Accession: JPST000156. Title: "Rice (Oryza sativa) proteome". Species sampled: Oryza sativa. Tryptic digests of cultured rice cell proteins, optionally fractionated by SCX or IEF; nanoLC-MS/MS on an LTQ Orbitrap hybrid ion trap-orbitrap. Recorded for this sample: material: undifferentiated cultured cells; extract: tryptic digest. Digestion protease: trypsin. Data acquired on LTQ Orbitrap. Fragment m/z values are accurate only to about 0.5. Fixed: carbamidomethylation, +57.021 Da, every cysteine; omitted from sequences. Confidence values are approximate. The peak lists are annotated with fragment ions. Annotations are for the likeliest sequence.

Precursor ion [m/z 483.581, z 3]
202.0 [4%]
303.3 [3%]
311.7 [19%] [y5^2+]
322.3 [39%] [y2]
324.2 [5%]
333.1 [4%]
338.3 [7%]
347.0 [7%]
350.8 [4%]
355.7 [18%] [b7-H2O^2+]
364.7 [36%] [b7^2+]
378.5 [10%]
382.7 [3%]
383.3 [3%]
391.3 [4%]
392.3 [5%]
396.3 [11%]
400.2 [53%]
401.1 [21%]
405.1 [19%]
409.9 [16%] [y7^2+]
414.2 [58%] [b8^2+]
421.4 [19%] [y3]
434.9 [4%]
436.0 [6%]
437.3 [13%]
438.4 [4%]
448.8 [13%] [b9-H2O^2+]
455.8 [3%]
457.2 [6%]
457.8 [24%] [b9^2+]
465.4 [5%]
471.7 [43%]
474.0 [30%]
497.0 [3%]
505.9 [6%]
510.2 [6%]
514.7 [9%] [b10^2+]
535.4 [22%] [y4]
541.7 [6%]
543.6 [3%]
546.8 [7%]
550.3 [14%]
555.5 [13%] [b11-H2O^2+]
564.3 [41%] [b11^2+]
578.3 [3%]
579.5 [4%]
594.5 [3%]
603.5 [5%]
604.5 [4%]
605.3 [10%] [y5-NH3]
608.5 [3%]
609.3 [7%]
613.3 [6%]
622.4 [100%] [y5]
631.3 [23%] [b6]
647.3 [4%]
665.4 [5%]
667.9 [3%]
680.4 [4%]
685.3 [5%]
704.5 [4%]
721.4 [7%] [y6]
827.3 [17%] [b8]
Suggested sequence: FSHATSPVSNVFR, 99%
Modified residues: none
Molecular formula: C65H97N19O19
Calculated monoisotopic mass: 1447.7208 Da
Explained intensity: 56%
Backbone bonds with an ion: 6 of 12
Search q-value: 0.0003
Measured neutral mass: 1447.721 Da
Order not shown by the fragments: F1-S6, F12-R13